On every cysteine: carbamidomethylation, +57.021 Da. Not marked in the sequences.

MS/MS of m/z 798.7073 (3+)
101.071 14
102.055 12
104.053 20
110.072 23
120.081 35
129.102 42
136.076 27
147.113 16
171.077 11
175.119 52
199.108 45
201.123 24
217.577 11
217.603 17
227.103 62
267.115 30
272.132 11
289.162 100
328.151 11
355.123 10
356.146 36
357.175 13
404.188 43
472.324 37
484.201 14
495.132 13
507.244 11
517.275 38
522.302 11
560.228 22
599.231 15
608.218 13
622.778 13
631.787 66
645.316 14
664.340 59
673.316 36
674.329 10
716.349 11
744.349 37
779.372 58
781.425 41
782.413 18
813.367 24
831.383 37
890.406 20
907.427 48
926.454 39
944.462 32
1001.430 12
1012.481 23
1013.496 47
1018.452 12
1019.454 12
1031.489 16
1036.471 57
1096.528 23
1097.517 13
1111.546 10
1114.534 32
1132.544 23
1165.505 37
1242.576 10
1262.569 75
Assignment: MYGAHLASISTPEEQDFIN[+0.9840]NR
Certainty: 0.95
Alternative assignments: none found
Calculated mass: 2393.0958 Da; Intensity explained: 80%; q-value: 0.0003; Measured neutral mass: 2393.100 Da
Matched peaks:
ion	m/z
imm(Q)	101.07
imm(E)	102.06
imm(M)	104.05
imm(H)	110.07
imm(F)	120.08
imm(Y)	136.08
y1	175.12
int. TP	199.11
int. SI	201.12
int. PE	227.10
a2	267.12
y2-NH3	272.13
y2	289.16
b6-H2O^2	328.15
int. PEE	356.15
y3	404.19
int. PEEQ	484.20
b10-H2O^2	507.24
y4	517.28
b5	560.23
int. PEEQD	599.23
y10-H2O^2	622.78
y10^2	631.79
a6	645.32
y5	664.34
b6	673.32
b7	744.35
y6	779.37
b8-H2O	813.37
b8	831.38
y7-NH3	890.41
y7	907.43
b9-H2O	926.45
b9	944.46
b10-H2O	1013.50
y8-H2O	1018.45
y8-H2O isotope	1019.45
b10	1031.49
y8	1036.47
b11-H2O	1114.53
b11	1132.54
y9	1165.51
y10	1262.57

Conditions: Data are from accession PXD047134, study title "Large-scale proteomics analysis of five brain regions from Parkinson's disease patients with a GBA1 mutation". Source organism: Homo sapiens. Recorded for this sample: material: brain tissue; clinical group: idiopathic Parkinson's disease. Digestion protease: trypsin. Recorded with HCD fragmentation (instrument: Q Exactive HF).